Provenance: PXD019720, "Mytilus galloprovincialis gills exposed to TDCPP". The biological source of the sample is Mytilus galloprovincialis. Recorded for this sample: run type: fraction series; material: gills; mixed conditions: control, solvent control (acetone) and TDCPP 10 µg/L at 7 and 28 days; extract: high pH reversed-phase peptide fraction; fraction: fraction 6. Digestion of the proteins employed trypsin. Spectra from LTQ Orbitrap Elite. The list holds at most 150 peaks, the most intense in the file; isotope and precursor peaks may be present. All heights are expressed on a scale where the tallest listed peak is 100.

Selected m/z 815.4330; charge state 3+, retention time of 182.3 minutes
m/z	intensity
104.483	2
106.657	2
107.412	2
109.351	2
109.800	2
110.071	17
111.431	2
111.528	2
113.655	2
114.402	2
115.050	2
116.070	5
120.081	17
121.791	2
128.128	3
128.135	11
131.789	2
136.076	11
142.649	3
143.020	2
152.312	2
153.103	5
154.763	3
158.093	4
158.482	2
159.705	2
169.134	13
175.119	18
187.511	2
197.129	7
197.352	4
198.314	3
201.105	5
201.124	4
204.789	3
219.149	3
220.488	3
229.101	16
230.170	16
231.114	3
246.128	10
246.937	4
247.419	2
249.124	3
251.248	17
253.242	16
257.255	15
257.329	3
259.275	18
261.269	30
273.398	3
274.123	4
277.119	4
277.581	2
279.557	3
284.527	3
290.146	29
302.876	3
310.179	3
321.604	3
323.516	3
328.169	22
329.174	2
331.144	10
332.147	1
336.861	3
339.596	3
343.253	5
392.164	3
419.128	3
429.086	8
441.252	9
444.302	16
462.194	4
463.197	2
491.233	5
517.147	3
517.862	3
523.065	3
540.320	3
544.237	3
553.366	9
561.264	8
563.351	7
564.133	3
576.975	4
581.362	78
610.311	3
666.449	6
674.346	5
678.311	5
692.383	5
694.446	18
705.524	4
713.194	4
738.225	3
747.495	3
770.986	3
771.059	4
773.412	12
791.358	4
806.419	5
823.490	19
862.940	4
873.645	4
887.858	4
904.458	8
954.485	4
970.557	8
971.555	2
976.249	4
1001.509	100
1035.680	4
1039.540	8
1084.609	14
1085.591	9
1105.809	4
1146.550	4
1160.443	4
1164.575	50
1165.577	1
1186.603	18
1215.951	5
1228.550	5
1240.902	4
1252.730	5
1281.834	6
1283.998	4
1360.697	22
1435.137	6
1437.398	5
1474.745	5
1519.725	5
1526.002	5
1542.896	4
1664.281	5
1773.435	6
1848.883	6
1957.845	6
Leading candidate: [+229.1629]-LTHIEFNPVYPMVIVGDDR 99%
Mods: a TMT 6/10/11-plex tag on the N-terminus
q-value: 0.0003
Organism: Mytilus galloprovincialis
Residues whose order the peaks leave open: P8-V9, G16-D17
Explained peaks: 110.071 = immonium H, 120.081 = immonium F, 128.128 = tag reporter, 128.135 = tag reporter, 136.076 = immonium Y, 158.093 = y1-NH3, 169.134 = internal-PV-CO, 175.119 = y1, 197.129 = internal-PV, 201.105 = internal-PM-CO, 229.101 = internal-PM, 230.170 = cleaved tag, 249.124 = internal-EF-CO, 277.119 = internal-EF, 290.146 = y2, 328.169 = internal-PMV, 329.174 = internal-PMV 13C, 343.253 = b1, 392.164 = internal-YPM, 441.252 = internal-PMVI, 444.302 = b2, 462.194 = y4, 463.197 = y4 13C, 491.233 = internal-VYPM, 540.320 = internal-PMVIV, 544.237 = y5-NH3, 553.366 = a3, 561.264 = y5, 563.351 = b3-H2O, 581.362 = b3, 666.449 = a4, 674.346 = y6, 694.446 = b4, 773.412 = y7, 823.490 = b5, 904.458 = y8, 970.557 = b6, 971.555 = b6 13C, 1001.509 = y9, 1084.609 = b7, 1164.575 = y10, 1165.577 = y10 13C, 1360.697 = y12, 1474.745 = y13